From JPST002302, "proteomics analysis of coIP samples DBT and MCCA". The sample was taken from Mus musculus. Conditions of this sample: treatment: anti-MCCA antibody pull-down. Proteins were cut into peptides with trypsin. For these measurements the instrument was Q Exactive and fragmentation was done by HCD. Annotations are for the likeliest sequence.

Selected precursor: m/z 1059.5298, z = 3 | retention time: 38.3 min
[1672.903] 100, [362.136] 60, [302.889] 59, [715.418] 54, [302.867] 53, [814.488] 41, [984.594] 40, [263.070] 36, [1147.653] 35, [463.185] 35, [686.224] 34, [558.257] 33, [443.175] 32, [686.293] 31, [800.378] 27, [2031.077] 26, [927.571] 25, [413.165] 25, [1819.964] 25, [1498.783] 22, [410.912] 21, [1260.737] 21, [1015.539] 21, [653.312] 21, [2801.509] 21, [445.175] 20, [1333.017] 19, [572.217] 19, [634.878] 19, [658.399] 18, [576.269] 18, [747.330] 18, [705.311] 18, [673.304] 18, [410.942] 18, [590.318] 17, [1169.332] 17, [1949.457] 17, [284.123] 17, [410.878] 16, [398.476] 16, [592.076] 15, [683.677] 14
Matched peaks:
263.070,b2
284.123,int. PAD
362.136,b3
413.165,int. PADE
443.175,int. EPSE
445.175,b4-H2O
463.185,b4
558.257,b5-H2O
576.269,b5
653.312,int. PSEEPL
658.399,y5
705.311,b6
715.418,y6
814.488,y7
927.571,y8
984.594,y9
1147.653,y10
1260.737,y11
1672.903,y15
1819.964,y16
Assignment: M[+15.9949]DVTIEPSEEPLFPADELYGIVGANLK[+57.0215]R (moderate, 70%); or something else (very low, 30%)